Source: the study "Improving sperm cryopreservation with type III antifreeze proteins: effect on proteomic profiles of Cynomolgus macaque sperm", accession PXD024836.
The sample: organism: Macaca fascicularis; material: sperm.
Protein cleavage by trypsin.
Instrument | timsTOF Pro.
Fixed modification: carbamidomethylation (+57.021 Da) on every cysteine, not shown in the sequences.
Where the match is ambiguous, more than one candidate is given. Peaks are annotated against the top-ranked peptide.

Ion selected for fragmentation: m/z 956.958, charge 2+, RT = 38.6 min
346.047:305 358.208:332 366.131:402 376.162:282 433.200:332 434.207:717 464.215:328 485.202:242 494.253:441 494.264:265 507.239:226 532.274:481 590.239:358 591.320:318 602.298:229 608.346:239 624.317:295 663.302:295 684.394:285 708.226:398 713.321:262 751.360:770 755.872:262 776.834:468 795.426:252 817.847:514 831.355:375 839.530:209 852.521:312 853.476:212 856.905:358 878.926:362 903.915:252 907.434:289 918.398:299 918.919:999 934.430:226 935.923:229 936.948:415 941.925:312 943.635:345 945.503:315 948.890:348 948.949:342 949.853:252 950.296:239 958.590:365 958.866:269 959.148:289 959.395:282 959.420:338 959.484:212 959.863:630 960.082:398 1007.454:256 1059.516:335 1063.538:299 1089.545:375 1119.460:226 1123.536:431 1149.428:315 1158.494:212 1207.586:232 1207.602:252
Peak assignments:
| m/z | ion |
|---|---|
| 494.264 | y4 |
| 751.360 | y6 |
| 1207.602 | y11 |
| 433.200 | b4 |
| 532.274 | b5 |
| 907.434 | b9 |
Peptide: FLDGVSSSNVGVQEPYSK
Estimated probability: 90%
Chemical formula: C84H129N21O30 | Calculated monoisotopic mass: 1911.9214 Da | Share of listed intensity explained: 11% | Measured neutral mass: 1911.901 Da | Residues whose order the peaks leave open: F1-G4, S8-N9, V10-V12, Q13-E14, P15-K18